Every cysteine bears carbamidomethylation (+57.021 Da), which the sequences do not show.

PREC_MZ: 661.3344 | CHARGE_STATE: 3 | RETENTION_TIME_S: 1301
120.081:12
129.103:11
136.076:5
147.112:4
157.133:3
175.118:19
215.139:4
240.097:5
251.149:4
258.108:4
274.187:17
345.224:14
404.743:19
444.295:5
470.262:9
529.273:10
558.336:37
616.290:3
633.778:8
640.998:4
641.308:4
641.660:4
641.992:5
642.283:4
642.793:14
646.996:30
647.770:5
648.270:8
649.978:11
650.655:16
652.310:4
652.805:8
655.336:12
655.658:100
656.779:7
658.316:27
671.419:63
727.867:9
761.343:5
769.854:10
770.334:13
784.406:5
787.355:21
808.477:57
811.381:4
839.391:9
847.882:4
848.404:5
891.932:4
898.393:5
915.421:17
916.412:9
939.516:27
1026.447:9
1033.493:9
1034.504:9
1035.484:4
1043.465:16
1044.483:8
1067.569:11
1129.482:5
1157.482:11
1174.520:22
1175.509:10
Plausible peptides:
  [Carbamyl]-RSELEEQQMHLNVGLR (prob. 99%)
PTMs: carbamylation on the N-terminus; Molecular formula: C81H136N28O28S; Precursor error: +0.7 ppm; Cleavages seen: 12 of 15; Protein: Cytoplasmic dynein 1 heavy chain 1 (DYNC1H1, Q14204); Taxon: Homo sapiens; Order not fixed by the main ion series: S2-L4, G14-L15
Explained peaks: 655.658 precursor-NH3+++ | 671.419 y6 | 808.477 y7 | 558.336 y5 | 658.316 b5 | 939.516 y8 | 1174.520 b9 | 787.355 b6 | 175.118 y1 | 404.743 y7++ | 915.421 b7 | 1043.465 b8 | 345.224 y3 | 770.334 b6-NH3 | 655.336 precursor-H2O+++ | 1067.569 y9 | 1157.482 b9-NH3 | 769.854 b12++ | 529.273 b4 | 470.262 y8++ | 1026.447 b8-NH3 | 839.391 b14-NH3++ | 444.295 y4 | 898.393 b7-NH3 | 761.343 b12-NH3++ | 240.097 EQ-H2O internal | 647.770 b10-NH3++ | 251.149 HL internal | 258.108 EQ internal | 891.932 y15++

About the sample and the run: Organism of origin: Homo sapiens. Recorded for this sample: run type: fraction series; strain: HEK293; material: cells; fraction: 07. The proteins were cleaved with trypsin. The experiment used HCD for fragmentation.